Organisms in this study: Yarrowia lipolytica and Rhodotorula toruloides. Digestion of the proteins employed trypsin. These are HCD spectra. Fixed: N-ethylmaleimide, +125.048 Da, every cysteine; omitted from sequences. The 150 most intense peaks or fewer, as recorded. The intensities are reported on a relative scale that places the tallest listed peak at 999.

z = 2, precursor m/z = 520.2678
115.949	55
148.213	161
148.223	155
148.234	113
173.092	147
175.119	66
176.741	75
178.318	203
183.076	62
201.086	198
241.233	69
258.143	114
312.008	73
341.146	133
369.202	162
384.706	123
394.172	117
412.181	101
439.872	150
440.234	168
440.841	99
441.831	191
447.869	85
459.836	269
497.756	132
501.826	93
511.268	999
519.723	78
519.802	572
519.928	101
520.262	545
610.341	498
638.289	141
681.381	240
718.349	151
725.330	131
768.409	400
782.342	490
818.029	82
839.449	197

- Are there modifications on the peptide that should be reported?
  No.

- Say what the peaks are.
    175.119 y1 +R
  369.202 y3 +GH
  440.234 y4 +A
  511.268 y5 +A
  610.341 y6 +V
  681.381 y7 +A
  768.409 y8 +S
  384.706 y8(2+)
  839.449 y9 +A
  201.086 b2 +EA
  183.076 b2-H2O
  341.146 b4-H2O
  412.181 b5-H2O
  173.092 a2
  258.143 int. SAV

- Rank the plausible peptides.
  * EAASAVAAGHR, probability 99%